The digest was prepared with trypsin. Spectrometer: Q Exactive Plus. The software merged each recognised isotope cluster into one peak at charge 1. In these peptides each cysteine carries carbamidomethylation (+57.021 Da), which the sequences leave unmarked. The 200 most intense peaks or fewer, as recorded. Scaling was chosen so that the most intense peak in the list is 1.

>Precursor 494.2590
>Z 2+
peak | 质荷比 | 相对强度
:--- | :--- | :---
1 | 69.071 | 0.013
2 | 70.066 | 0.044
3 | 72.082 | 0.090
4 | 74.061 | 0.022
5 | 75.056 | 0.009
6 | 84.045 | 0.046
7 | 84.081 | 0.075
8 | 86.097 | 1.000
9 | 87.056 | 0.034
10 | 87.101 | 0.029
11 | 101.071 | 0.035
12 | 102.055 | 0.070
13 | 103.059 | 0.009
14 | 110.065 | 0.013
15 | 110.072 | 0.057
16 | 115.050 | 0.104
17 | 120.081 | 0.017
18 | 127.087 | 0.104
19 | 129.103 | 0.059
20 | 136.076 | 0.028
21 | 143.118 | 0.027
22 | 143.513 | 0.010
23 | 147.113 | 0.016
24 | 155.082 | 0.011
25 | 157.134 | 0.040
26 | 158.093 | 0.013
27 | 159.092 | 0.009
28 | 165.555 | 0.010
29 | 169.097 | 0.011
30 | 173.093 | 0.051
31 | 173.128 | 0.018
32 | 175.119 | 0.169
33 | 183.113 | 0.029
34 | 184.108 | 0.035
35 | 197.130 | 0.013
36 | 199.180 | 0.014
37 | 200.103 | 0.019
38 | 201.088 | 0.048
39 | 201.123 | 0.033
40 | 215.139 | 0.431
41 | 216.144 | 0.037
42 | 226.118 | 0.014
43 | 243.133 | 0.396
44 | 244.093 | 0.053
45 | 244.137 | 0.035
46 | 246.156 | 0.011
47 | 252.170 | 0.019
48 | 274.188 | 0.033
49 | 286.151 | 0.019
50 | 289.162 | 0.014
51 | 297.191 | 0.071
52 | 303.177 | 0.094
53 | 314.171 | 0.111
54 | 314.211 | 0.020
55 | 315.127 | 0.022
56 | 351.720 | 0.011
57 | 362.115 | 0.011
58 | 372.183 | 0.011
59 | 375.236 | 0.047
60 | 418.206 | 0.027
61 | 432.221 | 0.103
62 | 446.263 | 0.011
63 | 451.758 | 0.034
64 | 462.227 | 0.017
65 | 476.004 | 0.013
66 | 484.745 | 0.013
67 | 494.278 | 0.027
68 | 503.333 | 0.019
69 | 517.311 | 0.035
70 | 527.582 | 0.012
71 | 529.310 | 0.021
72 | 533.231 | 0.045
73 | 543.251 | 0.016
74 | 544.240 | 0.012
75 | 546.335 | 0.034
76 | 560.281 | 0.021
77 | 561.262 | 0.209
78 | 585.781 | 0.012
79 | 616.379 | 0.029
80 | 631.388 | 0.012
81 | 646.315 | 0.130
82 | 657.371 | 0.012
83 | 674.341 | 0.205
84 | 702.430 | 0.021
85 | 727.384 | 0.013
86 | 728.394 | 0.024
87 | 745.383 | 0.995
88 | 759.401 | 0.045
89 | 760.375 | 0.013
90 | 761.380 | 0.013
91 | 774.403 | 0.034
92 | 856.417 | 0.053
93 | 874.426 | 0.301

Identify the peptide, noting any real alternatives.
- IEALEEQR	confident, 99%

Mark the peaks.
mz,ion
84.05,imm. E-H2O
86.10,imm. L/I
87.10,imm. L/I 13C
101.07,imm. Q
102.06,imm. E
103.06,imm. E 13C
158.09,y1-NH3
173.09,EA-CO internal
175.12,y1
201.09,EA internal
215.14,a2
216.14,a2 13C
243.13,b2
244.14,b2 13C
286.15,y2-NH3
303.18,y2
314.17,b3
432.22,y3
543.25,y4-H2O
544.24,y4-NH3
561.26,y4
674.34,y5
745.38,y6
856.42,y7-H2O
874.43,y7

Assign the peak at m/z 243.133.
You are looking at b2 at m/z 243.133, which corresponds to the first 2 residues (IE), charge 1+.